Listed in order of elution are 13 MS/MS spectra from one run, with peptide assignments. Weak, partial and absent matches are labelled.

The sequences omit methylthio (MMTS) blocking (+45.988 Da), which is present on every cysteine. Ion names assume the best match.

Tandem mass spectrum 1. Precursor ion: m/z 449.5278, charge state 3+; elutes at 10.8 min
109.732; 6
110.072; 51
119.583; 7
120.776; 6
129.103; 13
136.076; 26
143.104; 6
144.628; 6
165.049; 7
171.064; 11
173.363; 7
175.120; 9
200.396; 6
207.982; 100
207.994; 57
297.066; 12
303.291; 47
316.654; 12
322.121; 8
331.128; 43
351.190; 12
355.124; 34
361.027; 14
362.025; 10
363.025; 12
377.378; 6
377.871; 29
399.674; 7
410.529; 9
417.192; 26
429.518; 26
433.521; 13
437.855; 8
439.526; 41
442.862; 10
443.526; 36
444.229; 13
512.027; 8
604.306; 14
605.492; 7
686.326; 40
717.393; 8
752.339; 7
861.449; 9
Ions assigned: none
Candidate peptides: none found

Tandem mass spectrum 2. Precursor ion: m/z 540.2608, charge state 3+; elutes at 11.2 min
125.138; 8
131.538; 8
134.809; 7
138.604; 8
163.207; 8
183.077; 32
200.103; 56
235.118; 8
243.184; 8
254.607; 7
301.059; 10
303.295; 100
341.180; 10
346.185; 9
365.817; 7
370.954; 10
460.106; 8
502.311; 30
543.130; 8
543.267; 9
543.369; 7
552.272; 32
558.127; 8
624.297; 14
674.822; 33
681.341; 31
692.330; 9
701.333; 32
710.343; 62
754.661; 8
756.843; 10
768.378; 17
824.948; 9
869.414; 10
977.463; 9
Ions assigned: none
Candidate peptides: not identified

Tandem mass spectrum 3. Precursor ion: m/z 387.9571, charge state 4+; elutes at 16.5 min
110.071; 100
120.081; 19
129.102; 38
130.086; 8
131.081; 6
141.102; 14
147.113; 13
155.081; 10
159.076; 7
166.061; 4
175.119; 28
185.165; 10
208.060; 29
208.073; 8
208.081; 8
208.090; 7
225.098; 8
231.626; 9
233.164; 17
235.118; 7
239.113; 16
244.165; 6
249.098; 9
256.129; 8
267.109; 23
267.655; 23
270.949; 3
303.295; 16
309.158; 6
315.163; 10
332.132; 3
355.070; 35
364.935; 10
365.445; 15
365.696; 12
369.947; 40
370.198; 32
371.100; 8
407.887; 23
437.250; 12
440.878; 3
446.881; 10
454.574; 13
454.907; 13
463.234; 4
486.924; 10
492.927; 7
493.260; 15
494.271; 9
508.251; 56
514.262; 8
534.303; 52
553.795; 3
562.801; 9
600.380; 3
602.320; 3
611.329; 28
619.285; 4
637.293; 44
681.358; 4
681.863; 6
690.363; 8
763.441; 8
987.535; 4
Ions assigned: none
Candidate peptides: no confident match

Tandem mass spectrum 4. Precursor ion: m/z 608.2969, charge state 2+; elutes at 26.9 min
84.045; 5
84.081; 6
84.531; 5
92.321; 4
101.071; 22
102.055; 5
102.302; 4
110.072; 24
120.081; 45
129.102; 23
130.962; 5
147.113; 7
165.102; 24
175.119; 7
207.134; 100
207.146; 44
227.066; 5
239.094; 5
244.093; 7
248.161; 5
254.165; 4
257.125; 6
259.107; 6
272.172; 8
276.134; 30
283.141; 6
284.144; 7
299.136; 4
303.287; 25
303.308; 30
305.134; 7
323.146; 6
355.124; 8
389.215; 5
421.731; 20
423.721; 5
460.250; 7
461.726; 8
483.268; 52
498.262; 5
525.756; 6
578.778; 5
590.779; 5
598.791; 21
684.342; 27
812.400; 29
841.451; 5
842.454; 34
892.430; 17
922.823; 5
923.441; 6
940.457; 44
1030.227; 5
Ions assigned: y1 175.119, y4 483.268, y6 684.342, y7 812.400, y8 940.457, b2 276.134, y8-NH3 923.441, y8-H2O++ 461.726, y9-H2O++ 525.756, b2-NH3 259.107, int SNP 299.136, Imm-Q-NH3 84.045, Imm-Q 101.071, Imm-F 120.081
Candidate peptides:
1. FQQQSNPPNR [90%]
Bond coverage: 5 of 9

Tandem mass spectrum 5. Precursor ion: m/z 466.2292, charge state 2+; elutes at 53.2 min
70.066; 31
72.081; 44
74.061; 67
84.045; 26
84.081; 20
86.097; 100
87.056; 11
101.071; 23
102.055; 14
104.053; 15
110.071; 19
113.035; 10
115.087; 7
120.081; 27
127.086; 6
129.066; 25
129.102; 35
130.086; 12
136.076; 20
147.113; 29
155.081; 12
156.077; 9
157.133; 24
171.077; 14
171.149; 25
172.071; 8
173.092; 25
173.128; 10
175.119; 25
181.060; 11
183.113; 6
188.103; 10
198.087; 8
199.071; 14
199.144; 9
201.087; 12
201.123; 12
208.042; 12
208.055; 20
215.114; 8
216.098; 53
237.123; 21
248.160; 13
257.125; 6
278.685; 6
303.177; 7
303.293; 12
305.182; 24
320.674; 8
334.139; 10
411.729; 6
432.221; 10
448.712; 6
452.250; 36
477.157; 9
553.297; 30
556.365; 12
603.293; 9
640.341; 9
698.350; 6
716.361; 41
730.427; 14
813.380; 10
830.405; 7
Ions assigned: y1 147.113, y4 553.297, y5 716.361, b2 216.098, y1-H2O 129.102, y1-NH3 130.086, y5-H2O 698.350, b2-H2O 198.087, b2-NH3 199.071, a1 101.071, a2 188.103, Imm-Q-NH3 84.045, Imm-K-NH3 84.081, Imm-Y 136.076
Candidate peptides:
1. QSYKYDK [25%]

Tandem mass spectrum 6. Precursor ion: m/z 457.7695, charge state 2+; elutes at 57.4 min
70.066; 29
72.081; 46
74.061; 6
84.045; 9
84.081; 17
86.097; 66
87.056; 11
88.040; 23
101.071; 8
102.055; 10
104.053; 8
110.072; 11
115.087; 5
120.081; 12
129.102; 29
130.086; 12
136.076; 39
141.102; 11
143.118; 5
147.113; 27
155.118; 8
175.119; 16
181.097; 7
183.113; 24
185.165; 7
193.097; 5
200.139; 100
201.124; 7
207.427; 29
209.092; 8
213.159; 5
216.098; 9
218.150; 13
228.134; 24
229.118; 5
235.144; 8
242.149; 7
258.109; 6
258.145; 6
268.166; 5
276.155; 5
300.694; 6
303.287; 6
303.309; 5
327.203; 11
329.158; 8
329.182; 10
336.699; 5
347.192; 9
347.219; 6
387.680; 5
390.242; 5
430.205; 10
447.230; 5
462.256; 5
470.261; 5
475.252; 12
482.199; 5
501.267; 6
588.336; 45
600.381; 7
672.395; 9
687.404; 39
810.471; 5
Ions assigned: y1 147.113, y2 218.150, y3 347.192, y4 475.252, y5 588.336, y6 687.404, b2 228.134, b3 327.203, y1-H2O 129.102, y1-NH3 130.086, y2-NH3 201.124, y3-H2O 329.182, a1 87.056, a2 200.139, int LV-CO 185.165, int LV 213.159, int LQ 242.149, int QE 258.109, int VLQE 470.261, Imm-V 72.081, Imm-E-H2O 84.045, Imm-K-NH3 84.081, Imm-L/I 86.097, Imm-Q 101.071, Imm-E 102.055
Candidate peptides:
1. NLVLQEAK [95%]
Bond coverage: 6 of 7

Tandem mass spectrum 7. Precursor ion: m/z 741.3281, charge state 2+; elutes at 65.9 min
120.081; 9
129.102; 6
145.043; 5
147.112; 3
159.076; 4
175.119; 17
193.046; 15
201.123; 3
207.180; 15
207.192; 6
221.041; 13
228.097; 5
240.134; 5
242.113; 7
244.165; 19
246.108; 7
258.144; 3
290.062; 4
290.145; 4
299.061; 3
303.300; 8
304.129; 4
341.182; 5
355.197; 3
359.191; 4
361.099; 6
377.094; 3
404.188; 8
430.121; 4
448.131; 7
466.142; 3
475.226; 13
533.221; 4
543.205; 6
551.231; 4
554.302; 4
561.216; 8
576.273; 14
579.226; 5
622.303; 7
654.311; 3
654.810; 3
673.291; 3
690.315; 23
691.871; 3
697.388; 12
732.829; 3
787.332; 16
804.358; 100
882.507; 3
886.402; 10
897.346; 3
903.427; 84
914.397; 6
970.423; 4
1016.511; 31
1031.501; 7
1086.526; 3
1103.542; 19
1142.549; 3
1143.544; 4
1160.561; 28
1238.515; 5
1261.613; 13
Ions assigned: none
Candidate peptides: unidentified

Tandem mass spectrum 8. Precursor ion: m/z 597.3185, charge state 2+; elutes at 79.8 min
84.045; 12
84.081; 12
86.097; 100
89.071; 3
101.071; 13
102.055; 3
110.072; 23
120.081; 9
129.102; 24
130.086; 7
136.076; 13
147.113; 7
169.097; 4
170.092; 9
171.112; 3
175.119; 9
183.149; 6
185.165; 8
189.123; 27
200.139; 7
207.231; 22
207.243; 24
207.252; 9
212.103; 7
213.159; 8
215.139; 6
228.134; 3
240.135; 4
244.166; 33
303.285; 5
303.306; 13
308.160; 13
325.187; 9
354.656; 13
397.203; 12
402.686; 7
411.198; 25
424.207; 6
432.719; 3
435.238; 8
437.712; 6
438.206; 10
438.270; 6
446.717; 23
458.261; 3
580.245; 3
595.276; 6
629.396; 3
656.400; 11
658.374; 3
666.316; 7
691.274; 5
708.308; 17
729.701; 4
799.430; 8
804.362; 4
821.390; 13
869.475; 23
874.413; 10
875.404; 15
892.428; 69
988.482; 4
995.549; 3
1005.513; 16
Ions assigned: none
Candidate peptides: not identified

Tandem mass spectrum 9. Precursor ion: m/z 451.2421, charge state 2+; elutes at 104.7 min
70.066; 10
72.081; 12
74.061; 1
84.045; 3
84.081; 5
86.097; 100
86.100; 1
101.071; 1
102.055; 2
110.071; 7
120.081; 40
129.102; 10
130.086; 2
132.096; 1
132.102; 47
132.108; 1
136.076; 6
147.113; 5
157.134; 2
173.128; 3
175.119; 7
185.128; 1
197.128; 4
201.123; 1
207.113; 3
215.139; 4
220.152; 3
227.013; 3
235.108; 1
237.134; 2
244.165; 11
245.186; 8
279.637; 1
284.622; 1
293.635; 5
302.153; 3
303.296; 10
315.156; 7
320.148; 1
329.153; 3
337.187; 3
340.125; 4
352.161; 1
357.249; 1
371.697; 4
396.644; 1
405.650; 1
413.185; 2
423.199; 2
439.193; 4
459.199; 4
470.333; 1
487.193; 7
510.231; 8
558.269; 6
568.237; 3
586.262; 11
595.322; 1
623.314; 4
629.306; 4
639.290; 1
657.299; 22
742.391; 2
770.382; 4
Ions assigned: none
Candidate peptides: no reliable match

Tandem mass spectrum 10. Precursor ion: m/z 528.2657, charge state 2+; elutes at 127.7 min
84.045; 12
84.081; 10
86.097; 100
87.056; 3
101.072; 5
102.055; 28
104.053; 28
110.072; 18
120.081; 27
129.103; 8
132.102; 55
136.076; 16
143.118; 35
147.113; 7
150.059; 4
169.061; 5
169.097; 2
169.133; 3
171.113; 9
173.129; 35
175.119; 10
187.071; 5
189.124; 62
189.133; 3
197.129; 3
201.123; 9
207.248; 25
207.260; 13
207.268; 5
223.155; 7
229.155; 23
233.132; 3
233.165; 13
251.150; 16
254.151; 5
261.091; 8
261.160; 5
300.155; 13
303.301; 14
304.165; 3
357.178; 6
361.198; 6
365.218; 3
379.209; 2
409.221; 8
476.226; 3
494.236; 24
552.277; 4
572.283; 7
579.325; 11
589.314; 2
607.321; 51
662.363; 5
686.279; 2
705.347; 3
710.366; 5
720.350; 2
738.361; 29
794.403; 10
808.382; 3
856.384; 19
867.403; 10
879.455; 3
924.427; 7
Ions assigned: none
Candidate peptides: none found

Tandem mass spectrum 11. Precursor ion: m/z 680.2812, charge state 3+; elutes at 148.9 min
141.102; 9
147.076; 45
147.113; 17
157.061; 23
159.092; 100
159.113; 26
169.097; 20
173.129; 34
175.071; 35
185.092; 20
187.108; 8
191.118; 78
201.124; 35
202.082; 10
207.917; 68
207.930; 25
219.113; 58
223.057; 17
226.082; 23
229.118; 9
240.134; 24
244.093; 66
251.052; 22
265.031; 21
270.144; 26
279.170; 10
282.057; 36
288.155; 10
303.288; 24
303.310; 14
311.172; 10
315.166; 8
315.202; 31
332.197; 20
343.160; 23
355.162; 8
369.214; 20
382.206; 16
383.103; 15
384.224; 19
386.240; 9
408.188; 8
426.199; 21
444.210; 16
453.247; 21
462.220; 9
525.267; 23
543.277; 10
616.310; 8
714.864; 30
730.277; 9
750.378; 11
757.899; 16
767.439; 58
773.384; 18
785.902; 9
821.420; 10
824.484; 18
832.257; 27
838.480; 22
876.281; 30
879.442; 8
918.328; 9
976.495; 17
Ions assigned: none
Candidate peptides: unassigned

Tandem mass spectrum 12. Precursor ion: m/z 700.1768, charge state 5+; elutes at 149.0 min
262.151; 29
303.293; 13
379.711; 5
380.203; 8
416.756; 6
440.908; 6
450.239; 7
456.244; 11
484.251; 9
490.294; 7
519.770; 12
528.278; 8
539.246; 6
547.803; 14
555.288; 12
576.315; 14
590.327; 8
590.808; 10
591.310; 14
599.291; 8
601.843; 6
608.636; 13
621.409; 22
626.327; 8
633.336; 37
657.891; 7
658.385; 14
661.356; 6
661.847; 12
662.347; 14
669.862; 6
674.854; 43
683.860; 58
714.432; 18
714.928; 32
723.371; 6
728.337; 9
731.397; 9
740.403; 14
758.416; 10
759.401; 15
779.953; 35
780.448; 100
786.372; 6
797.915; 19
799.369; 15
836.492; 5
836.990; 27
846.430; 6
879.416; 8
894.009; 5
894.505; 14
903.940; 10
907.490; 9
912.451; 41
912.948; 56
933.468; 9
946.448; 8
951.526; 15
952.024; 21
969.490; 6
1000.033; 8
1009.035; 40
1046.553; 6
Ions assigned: none
Candidate peptides: unknown

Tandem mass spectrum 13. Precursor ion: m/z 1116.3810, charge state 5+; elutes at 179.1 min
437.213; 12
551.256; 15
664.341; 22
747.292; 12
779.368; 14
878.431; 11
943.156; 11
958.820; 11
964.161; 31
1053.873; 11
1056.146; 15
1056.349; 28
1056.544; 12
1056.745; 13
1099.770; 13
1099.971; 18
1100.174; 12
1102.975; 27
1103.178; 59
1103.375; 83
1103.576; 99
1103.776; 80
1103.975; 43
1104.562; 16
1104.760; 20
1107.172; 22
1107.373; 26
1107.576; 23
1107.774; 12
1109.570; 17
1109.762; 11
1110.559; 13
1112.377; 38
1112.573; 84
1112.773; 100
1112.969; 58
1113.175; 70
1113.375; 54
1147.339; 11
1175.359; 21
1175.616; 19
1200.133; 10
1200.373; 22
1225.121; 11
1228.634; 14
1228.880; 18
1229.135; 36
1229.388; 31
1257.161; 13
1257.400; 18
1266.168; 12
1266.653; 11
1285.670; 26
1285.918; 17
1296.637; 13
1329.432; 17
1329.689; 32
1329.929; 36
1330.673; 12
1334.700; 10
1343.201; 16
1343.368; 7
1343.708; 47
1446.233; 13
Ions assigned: none
Candidate peptides: not identified

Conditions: The biological material was derived from Mus musculus. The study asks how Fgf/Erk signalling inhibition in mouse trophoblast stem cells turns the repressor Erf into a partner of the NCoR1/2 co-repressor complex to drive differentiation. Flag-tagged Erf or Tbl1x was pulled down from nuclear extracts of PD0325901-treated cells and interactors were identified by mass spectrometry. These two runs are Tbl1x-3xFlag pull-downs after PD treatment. Conditions of this sample: strain: TSGFP trophoblast stem cell line; material: trophoblast stem cells; genotype: Tbl1x-3xFlag overexpression; treatment: PD0325901; dose: 3 µM; extract: anti-FLAG co-immunoprecipitation of nuclear extract, on-bead digest; method: Q Exactive HF. Protease used: trypsin. Fragmentation used: HCD.